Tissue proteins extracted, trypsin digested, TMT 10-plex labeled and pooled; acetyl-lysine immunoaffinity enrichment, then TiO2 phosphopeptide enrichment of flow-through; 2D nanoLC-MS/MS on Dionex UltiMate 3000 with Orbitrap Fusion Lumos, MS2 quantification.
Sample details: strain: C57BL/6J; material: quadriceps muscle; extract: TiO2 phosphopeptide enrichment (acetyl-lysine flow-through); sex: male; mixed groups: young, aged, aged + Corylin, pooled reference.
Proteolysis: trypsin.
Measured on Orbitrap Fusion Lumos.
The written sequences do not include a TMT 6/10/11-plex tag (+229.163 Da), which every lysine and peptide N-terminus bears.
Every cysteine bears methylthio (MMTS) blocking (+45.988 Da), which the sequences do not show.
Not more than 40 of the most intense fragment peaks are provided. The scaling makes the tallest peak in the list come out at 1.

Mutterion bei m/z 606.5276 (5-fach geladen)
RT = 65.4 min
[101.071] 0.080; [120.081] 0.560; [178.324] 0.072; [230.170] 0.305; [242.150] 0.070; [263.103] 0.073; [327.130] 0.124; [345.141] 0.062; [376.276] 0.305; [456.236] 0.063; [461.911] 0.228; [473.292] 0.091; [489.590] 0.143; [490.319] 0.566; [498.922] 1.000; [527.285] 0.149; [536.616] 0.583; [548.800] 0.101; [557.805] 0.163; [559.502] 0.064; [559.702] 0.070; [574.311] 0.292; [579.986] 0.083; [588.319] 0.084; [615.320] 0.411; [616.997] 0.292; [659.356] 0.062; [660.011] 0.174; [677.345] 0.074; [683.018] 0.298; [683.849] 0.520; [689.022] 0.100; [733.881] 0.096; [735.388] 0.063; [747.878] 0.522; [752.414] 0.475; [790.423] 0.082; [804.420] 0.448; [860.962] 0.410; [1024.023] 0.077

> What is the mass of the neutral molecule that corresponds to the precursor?
3027.602 Da, calculated as (m/z − 1.00728) × 5.

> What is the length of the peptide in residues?
Peptide length = 22 residues.

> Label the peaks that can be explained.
{"y1 +K": 376.276, "y2 +N": 490.319, "y4 +FD": 752.414, "b4": 659.356, "b8^2": 557.805, "b9^2 +D": 615.320, "b10^2 +H": 683.849, "b10^3": 456.236, "b11^2 +Q": 747.878, "b11^3": 498.922, "b12^2 +L": 804.420, "b12^3": 536.616, "b13^2 +L": 860.962, "b13^3": 574.311, "b14^3 +Q": 616.997, "b15^3 +E": 660.011, "b16^3 +S": 689.022, "y2-NH3": 473.292, "y3-NH3": 588.319, "y4-NH3": 735.388, "b8-H2O^2": 548.800, "b16-H2O^2": 1024.023, "internal QL": 242.150, "internal FD": 263.103, "internal QES-H2O": 327.130, "internal QES": 345.141, "immonium Q": 101.071, "immonium F": 120.081, "cleaved tag": 230.170}

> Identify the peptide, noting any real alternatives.
1. SNIDRLEGDHQLLQESLVFDNK | 99%

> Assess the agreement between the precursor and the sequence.
Since the calculated m/z is 606.5279, the error works out to -0.5 ppm.